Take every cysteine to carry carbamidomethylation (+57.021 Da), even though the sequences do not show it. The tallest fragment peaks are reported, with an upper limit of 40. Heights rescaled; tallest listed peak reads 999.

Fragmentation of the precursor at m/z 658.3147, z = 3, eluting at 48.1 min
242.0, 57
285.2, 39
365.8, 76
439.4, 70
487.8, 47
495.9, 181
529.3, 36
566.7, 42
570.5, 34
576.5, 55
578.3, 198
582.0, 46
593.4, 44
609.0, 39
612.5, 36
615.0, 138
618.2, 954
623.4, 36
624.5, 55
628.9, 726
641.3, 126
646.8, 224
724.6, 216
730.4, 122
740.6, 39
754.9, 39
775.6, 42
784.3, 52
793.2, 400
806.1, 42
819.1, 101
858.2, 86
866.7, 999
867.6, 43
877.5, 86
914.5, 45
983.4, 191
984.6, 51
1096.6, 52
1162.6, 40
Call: QQLRDAEE(me)QMHGM(ox)KNK
Estimated confidence: doubtful
Competing matches: QQLRDAE(me)EQMHGM(ox)KNK (doubtful)
The fragments leave the site open.
Explained peaks for the leading candidate:
593.4 → y(5)
730.4 → y(6)
365.8 → y(6)^2+
724.6 → y(12)^2+
641.3 → b(5)
793.2 → b(13)^2+
623.4 → b(5)-18

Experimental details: Origin (species): Homo sapiens. Experimental condition: genotype: G6PD site-specific acetyl-lysine K497; extract: in-gel trypsin digest of G6PD band. Peptides were produced with trypsin as the protease. Peptides were fragmented with CID and the spectra were recorded on LTQ Orbitrap. Expect fragment mass errors of up to 0.5 m/z.